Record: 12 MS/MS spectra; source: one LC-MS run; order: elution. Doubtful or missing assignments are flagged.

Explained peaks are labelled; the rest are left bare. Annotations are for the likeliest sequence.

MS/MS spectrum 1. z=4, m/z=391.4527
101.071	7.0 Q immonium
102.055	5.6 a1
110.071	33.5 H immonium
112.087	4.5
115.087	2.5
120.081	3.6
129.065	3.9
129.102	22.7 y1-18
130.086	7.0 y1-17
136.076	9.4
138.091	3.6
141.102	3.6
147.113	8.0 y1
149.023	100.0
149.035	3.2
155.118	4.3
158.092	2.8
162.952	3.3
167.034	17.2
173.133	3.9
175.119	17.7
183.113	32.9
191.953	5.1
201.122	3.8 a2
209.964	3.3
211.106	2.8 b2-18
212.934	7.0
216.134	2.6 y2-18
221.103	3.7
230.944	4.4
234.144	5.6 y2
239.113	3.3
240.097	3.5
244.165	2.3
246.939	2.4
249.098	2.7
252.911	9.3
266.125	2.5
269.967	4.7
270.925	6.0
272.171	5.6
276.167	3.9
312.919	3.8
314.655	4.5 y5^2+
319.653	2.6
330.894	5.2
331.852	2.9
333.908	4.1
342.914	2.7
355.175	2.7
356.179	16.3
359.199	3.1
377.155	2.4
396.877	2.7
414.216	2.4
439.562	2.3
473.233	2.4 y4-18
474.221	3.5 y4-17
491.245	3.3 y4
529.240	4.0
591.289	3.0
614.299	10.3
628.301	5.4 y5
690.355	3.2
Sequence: EVQQHTLVHQESK
How sure: high, 85%
Runners-up: none in contention
Calculated mass: 1561.7849 Da
Mass error: -2.0 ppm
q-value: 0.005
Measured neutral mass: 1561.782 Da

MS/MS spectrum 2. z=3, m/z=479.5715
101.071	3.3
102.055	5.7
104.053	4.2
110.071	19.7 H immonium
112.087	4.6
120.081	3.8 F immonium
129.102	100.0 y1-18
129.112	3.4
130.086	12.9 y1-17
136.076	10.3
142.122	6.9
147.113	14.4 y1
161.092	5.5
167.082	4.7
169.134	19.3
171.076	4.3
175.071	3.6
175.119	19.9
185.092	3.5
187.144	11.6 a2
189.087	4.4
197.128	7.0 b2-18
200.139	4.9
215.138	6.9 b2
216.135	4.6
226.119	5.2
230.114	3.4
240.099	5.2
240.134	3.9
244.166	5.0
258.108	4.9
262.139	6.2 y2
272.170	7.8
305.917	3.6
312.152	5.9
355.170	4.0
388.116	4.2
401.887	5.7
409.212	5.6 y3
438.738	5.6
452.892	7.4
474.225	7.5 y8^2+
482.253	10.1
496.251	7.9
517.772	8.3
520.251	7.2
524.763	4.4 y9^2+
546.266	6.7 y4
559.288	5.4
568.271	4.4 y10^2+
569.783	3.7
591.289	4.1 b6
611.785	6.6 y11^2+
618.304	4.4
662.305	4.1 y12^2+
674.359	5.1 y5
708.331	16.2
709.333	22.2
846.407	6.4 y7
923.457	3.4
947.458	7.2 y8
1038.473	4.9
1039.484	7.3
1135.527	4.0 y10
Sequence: ITSSTTGDKHFDK
How sure: very high, 99%
Runners-up: none in contention
Calculated mass: 1435.6943 Da
Mass error: -1.1 ppm
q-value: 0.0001
Measured neutral mass: 1435.693 Da

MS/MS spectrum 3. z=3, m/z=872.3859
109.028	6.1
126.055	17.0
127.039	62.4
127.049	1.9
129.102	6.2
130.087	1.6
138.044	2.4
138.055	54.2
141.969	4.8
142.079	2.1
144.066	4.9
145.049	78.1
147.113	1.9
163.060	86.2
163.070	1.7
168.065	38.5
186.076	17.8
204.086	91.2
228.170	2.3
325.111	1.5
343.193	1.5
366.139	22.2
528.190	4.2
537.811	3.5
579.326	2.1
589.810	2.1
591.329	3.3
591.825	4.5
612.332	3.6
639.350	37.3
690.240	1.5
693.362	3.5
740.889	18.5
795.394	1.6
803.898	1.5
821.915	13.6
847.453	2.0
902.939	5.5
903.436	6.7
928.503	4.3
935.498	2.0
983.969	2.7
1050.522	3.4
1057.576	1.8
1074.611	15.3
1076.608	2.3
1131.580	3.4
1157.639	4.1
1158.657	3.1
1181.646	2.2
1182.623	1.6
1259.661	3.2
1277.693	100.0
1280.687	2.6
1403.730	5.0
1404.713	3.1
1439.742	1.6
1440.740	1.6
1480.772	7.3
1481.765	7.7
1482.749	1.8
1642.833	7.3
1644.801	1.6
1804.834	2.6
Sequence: unknown
Measured neutral mass: 2614.136 Da

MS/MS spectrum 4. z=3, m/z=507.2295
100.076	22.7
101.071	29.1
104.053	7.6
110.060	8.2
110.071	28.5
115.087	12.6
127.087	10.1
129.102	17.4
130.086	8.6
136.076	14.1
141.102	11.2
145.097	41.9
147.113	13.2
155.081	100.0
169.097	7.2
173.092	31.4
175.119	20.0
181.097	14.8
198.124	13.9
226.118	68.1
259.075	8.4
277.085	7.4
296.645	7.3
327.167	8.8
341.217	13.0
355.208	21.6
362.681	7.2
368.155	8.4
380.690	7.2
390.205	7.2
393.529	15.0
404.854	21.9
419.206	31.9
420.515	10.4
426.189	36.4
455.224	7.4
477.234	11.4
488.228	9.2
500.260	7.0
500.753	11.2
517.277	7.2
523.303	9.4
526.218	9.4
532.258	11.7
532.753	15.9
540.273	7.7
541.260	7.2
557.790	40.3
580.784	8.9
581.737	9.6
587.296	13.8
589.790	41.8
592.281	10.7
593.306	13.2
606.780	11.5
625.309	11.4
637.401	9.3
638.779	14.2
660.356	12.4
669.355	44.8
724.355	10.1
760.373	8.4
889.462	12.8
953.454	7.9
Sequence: none found
Measured neutral mass: 1518.667 Da

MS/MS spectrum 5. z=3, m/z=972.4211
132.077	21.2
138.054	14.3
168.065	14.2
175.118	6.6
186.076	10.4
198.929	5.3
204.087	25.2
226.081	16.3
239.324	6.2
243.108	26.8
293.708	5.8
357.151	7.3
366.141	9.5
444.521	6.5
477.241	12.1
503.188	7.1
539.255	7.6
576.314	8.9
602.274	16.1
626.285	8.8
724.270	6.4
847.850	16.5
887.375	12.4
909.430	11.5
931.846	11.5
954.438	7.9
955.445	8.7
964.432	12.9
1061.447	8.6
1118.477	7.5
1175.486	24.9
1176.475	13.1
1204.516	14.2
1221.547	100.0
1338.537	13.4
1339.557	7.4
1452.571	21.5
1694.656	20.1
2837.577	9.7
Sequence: no reliable match
Measured neutral mass: 2914.241 Da

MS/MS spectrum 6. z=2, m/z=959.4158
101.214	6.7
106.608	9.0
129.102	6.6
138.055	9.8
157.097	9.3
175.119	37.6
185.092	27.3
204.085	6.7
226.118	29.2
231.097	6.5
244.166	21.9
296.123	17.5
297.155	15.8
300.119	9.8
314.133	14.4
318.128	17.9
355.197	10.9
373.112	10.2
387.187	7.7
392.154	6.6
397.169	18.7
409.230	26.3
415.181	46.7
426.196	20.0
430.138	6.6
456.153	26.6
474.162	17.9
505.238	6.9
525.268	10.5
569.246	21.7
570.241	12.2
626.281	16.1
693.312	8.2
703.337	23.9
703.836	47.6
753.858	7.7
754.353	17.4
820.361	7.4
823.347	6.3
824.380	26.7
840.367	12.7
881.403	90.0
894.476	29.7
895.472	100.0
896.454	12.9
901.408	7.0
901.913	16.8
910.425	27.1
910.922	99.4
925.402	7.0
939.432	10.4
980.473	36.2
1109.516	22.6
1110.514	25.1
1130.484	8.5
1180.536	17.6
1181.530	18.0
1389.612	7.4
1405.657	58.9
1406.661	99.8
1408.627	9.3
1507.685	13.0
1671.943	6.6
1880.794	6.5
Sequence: no reliable match
Measured neutral mass: 1916.817 Da

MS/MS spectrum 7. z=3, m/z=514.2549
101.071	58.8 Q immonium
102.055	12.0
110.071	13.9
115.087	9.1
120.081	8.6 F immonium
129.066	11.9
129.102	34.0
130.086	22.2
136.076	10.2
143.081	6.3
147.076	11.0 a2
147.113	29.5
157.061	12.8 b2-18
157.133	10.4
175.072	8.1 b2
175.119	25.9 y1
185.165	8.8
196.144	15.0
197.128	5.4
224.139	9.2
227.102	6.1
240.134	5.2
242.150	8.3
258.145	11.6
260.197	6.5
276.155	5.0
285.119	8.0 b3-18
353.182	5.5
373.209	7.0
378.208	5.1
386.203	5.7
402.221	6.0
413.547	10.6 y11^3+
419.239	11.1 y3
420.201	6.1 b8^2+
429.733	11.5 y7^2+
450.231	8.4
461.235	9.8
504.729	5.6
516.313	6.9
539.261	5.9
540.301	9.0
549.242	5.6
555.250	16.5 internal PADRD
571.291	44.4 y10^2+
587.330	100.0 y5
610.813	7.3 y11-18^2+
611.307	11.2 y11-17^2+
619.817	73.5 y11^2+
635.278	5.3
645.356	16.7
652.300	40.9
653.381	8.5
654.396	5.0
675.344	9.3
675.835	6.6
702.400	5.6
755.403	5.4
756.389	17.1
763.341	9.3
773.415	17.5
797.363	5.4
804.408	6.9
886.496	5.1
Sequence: SSQPPADRDPAPFR
How sure: very high, 98%
Runners-up: none in contention
Calculated mass: 1539.7430 Da
Mass error: -0.1 ppm
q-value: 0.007
Measured neutral mass: 1539.743 Da

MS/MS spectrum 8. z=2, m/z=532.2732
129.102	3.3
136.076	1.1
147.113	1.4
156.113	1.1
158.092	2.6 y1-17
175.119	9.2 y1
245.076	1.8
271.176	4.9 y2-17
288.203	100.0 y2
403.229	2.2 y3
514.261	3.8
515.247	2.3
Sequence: TLFSPDDLR
How sure: very low, 35%
Runners-up: none in contention
Measured neutral mass: 1062.532 Da

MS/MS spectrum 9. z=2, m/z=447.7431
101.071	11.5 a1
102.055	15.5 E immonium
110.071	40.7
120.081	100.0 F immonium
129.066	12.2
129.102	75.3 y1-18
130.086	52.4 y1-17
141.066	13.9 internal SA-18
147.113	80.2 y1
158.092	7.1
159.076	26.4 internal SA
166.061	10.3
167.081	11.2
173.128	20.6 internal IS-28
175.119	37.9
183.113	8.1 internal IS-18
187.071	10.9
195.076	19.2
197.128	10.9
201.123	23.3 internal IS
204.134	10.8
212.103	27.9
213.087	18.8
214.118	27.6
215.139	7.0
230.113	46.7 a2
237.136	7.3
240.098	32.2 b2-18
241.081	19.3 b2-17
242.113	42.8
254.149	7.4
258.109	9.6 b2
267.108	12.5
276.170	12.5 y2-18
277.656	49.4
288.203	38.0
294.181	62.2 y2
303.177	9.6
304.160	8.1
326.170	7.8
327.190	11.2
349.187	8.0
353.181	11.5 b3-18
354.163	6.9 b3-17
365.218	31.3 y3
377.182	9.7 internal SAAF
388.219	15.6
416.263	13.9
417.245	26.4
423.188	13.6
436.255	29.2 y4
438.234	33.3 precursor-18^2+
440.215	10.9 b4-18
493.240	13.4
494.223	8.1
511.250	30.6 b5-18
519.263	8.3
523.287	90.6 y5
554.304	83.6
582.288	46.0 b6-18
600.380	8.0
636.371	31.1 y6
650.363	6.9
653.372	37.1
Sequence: QEISAAFK selected as M+1
How sure: high, 90%
Runners-up: none in contention
Calculated mass: 892.4654 Da
Measured neutral mass: 893.472 Da (M+1 peak)

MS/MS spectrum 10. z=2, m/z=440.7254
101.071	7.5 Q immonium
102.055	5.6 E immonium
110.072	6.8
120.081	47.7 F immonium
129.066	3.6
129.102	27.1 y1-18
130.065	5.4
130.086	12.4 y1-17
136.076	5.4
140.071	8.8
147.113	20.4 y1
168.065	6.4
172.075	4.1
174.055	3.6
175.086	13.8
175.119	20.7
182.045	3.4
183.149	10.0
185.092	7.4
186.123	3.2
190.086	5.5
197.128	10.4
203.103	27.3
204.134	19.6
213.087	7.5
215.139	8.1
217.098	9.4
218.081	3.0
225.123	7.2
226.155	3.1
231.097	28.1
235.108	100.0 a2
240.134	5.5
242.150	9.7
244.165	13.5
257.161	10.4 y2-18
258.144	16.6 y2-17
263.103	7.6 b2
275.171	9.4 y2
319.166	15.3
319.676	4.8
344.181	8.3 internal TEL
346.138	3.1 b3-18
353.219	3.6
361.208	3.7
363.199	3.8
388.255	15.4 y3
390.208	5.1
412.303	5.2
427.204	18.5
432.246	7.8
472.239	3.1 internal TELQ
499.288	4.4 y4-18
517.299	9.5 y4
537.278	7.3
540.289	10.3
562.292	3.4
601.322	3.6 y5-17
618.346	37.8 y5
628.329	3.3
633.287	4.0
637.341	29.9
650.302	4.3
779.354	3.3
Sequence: DFTELQK
How sure: high, 95%
Runners-up: none in contention
Calculated mass: 879.4338 Da
Mass error: +2.8 ppm
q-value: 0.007
Measured neutral mass: 879.436 Da

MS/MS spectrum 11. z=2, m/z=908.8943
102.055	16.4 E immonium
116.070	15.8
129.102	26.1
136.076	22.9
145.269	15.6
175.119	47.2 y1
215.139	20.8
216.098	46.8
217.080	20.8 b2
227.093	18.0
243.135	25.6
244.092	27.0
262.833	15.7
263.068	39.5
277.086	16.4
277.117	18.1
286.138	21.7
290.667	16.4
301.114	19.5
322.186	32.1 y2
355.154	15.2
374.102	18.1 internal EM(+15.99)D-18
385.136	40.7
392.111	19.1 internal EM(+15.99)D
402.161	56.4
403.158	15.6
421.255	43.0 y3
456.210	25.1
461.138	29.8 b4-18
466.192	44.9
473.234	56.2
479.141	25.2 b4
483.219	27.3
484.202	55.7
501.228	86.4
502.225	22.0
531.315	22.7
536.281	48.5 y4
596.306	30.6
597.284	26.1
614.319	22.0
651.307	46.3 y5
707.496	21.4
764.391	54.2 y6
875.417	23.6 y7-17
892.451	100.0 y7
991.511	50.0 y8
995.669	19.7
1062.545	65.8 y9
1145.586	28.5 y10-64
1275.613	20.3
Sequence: SEM(+15.99)DEM(+15.99)AVQLDDVFR
How sure: very high, 99%
Runners-up: none in contention
Calculated mass: 1815.7655 Da
Mass error: +4.7 ppm
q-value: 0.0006
Measured neutral mass: 1815.774 Da

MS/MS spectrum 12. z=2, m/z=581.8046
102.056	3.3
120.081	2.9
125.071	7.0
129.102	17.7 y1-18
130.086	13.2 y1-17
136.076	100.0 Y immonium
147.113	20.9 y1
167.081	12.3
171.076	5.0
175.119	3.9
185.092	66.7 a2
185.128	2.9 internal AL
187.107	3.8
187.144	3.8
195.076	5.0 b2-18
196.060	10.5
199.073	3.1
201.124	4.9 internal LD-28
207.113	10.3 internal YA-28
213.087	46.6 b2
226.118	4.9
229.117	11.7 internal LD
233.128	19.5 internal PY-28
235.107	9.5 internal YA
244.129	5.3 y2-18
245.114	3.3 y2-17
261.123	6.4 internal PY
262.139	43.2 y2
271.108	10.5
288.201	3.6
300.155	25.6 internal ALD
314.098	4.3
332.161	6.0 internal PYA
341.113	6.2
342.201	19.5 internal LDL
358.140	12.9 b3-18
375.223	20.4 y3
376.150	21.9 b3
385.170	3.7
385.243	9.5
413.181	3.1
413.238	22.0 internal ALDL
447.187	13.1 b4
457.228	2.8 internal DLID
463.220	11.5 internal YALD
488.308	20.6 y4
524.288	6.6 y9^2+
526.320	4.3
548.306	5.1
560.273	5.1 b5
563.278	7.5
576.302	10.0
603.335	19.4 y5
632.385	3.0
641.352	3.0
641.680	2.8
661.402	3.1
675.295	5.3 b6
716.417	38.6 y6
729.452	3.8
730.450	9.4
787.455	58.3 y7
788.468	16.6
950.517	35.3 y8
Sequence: DPYALDLIDK
How sure: very high, 99%
Runners-up: none in contention
Calculated mass: 1161.5918 Da
Mass error: +2.5 ppm
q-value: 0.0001
Measured neutral mass: 1161.595 Da

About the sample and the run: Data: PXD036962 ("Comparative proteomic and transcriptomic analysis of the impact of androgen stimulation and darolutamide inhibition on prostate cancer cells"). The analysed material came from Homo sapiens. Conditions of this sample: strain: VCaP; material: prostate cancer cell line. The protease used was trypsin. Run on Q Exactive Plus, fragmented with HCD.